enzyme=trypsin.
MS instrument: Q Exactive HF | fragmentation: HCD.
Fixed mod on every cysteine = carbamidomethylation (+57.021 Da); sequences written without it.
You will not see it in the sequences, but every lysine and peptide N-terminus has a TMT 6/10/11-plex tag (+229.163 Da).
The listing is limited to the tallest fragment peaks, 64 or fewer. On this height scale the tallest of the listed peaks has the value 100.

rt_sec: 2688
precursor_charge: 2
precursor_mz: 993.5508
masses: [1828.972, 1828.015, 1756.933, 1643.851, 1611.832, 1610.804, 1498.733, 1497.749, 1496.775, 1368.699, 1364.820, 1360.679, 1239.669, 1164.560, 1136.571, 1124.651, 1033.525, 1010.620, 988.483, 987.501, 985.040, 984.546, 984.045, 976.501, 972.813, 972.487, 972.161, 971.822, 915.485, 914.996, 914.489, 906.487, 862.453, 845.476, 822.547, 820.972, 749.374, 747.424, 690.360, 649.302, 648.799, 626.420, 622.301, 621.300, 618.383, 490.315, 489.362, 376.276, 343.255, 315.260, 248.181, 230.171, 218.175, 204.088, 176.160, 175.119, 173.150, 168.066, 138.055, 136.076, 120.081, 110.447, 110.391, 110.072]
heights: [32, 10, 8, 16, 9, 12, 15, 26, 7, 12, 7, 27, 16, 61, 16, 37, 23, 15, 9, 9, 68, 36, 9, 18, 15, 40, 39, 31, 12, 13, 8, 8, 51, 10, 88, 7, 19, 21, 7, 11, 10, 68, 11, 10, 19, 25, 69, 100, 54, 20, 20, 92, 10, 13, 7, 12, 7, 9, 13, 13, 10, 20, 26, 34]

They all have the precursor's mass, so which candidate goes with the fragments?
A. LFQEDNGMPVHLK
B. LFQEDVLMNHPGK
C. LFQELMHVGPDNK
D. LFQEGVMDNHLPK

Choice A, LFQEDNGMPVHLK.

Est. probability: 99%
Fragment ions: 110.072 [H immonium], 120.081 [F immonium], 230.171 [intact tag], 315.260 [a1], 343.255 [b1], 376.276 [y1], 489.362 [y2], 490.315 [b2], 618.383 [b3], 626.420 [y3], 747.424 [b4], 749.374 [b11++], 822.547 [y5], 862.453 [b5], 976.501 [b6], 984.546 [p-H2O++], 985.040 [p-NH3++], 1010.620 [y7], 1033.525 [b7], 1124.651 [y8], 1136.571 [a8], 1164.560 [b8], 1239.669 [y9], 1360.679 [b10], 1368.699 [y10], 1496.775 [y11], 1497.749 [b11], 1610.804 [b12], 1643.851 [y12]